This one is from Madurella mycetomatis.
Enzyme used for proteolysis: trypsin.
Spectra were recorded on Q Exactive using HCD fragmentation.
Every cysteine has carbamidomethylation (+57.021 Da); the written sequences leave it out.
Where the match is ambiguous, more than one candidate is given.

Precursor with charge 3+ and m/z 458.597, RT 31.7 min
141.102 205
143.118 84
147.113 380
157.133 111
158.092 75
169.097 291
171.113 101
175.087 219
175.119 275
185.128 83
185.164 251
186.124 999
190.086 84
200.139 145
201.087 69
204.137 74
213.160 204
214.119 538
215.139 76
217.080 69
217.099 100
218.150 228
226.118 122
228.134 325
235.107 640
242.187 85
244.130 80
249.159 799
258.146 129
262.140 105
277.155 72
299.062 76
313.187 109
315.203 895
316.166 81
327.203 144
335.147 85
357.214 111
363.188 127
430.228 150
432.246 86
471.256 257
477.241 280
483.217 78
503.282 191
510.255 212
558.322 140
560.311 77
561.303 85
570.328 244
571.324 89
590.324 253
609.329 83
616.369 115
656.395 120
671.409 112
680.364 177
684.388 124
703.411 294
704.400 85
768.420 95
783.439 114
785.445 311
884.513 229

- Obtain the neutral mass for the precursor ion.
  It is 1372.769 Da, since (m/z − 1.00728) × 3 gives that value.

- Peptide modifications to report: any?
  No, nothing to report.

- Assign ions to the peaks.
  147.113	y1 +K
218.150	y2 +A
315.203	y3 +P
430.228	y4 +D
558.322	y5 +K
671.409	y6 +L
785.445	y7 +N
884.513	y8 +V
277.155	b2 +YI
200.139	y2-H2O
327.203	y6-H2O^2+
768.420	y7-NH3
571.324	b5-H2O
249.159	a2
313.187	internal NVV
357.214	internal LKD
471.256	internal NLKD

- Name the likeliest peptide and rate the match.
  YINVVNLKDPAK (high, 99%)

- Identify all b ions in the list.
  b2.

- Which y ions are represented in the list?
  y1, y2, y3, y4, y5, y6, y7 and y8.

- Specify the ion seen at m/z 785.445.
  The annotation at m/z 785.445 is y7, which stands for the last 7 residues (NLKDPAK), charge 1+.